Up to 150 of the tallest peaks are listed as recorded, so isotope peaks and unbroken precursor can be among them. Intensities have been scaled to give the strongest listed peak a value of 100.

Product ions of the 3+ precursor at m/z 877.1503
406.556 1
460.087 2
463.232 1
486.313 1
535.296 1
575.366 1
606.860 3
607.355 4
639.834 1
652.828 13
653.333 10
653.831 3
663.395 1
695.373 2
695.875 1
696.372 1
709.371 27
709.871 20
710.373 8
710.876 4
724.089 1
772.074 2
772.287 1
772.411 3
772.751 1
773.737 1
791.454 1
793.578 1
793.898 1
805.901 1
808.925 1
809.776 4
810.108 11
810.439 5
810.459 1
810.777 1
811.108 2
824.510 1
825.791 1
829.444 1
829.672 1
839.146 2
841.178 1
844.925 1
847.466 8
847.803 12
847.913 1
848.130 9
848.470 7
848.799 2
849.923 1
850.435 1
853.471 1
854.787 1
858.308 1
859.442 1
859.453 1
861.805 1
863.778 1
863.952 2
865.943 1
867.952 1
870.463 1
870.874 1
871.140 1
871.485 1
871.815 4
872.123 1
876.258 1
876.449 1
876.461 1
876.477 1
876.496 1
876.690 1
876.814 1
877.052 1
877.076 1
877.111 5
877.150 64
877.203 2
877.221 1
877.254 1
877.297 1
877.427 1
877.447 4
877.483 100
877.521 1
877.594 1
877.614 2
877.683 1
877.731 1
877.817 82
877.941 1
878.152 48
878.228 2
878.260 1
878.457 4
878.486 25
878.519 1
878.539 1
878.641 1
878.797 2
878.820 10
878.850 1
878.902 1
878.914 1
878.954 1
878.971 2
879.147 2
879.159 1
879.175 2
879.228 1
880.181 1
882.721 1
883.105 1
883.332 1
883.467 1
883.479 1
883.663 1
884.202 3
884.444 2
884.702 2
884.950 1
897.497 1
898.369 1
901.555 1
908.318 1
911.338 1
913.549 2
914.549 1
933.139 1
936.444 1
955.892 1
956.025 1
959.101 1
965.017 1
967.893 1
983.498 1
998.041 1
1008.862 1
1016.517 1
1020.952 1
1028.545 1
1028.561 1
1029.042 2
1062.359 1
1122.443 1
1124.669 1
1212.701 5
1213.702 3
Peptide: GSHGARLLYPDHIPTTPLQKMLLA 60%
Observed mass: 2628.429 Da
Ion assignments: 463.232 -> int. PDHI; 486.313 -> int. KMLL; 575.366 -> y5; 606.860 -> y11(2+); 652.828 -> b12(2+); 653.333 -> b12(2+) isotope; 653.831 -> b12(2+) 2nd isotope; 663.395 -> y12(2+); 709.371 -> b13(2+); 709.871 -> b13(2+) isotope; 710.373 -> b13(2+) 2nd isotope; 710.876 -> b13(2+) 3rd isotope; 829.444 -> y15-NH3(2+); 850.435 -> b16-NH3(2+); 871.140 -> prec-H2O(3+); 871.485 -> prec-NH3(3+); 877.150 -> prec(3+); 913.549 -> y8; 914.549 -> y8 isotope; 1212.701 -> y11; 1213.702 -> y11 isotope

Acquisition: Taxonomy: Mus musculus. Sample details: material: kidney; extract: endogenous peptide extract. No protease was added before measurement. Recorded on timsTOF HT.